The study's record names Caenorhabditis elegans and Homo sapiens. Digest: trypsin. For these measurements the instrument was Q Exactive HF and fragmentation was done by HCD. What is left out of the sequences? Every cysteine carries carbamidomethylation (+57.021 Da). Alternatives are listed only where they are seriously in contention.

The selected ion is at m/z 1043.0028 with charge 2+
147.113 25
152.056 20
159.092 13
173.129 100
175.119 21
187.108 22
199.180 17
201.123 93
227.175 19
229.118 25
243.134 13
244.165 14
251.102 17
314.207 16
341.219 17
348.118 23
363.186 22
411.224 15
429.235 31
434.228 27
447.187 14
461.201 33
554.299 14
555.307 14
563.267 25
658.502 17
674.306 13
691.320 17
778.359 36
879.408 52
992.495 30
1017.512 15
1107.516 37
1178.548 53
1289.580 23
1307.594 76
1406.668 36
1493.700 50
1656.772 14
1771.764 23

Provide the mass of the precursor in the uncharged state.
2083.991 Da, the result of (m/z minus 1.00728) times 2.

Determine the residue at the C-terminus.
Lysine (K).

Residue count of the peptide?
The peptide has 19 residues.

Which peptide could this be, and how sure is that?
SILDYSVEADITSQEATDK
Assignment confidence: near certain

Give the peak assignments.
147.113 [y1], 173.129 [a2], 187.108 [internal SV], 199.180 [internal IL-CO], 201.123 [b2], 227.175 [internal IL], 229.118 [internal LD], 251.102 [internal YS], 314.207 [b3], 363.186 [y3], 411.224 [b4-H2O], 429.235 [b4], 434.228 [y4], 563.267 [y5], 674.306 [y6-NH3], 691.320 [y6], 778.359 [y7], 879.408 [y8], 992.495 [y9], 1107.516 [y10], 1178.548 [y11], 1289.580 [y12-H2O], 1307.594 [y12], 1406.668 [y13], 1493.700 [y14], 1656.772 [y15], 1771.764 [y16]

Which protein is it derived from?
Proline dehydrogenase 1, mitochondrial (prdh-1, O45228, Caenorhabditis elegans), residues 146 to 164.

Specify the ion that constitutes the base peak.
The annotation at m/z 173.129 is a2, which stands for the first 2 residues (SI), charge 1+, minus CO.

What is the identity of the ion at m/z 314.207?
mz=314.207; ion=b3; description=the first 3 residues (SIL), charge 1+

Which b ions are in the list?
b2, b3 and b4.